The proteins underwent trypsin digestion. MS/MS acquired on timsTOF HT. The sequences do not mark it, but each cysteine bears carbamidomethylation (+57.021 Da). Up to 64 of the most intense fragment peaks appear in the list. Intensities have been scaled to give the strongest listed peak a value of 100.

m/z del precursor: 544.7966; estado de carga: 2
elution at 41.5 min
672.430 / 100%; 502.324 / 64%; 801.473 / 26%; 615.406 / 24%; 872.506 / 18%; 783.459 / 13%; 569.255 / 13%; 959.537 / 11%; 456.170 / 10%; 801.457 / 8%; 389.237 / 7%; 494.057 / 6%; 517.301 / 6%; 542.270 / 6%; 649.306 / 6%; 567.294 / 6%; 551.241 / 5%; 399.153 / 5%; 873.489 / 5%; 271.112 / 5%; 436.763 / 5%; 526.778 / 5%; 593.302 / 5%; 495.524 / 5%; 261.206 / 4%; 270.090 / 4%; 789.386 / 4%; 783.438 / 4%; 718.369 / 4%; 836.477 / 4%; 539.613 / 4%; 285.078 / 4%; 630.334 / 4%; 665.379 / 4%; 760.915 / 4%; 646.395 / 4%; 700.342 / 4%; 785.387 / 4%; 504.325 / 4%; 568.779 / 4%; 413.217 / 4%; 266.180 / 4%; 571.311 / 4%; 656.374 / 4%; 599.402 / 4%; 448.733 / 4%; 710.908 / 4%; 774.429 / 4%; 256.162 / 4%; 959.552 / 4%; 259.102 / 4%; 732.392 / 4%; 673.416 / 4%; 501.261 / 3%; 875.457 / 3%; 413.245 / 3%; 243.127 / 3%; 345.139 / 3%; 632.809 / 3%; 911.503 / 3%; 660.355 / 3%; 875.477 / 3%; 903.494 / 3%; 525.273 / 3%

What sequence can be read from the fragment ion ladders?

The precursor ion at m/z 544.7966 carries charge 2+, so its neutral mass is 1087.579 Da.

y series, read from the C-terminus, starting from water plus a proton (19.018):
y 389.237: +370.219 = a stretch of undetermined residues
y 502.324: +113.087 = L/I
y 615.406: +113.082 = L/I
y 672.430: +57.024 = G
y 801.473: +129.043 = E
y 872.506: +71.033 = A
y 959.537: +87.031 = S
Mass difference, last y ion to MH+: 129.05 = E

That gives ESAEGLL[gap 370.219]; these steps do not settle the rest. I and L are not distinguished.

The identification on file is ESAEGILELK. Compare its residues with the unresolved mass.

370.219: ELK, 370.222 by calculation
Whole peptide: calculated 1087.576 Da, measured 1087.579.

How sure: high, 99%
Peak annotations:
| m/z | ion |
|---|---|
| 345.139 | int SAEG |
| 389.237 | y3 |
| 399.153 | b4-H2O |
| 436.763 | y8^2+ |
| 456.170 | b5-H2O |
| 502.324 | y4 |
| 569.255 | b6-H2O |
| 615.406 | y5 |
| 672.430 | y6 |
| 700.342 | b7 |
| 783.459 | y7-H2O |
| 801.473 | y7 |
| 872.506 | y8 |
| 959.537 | y9 |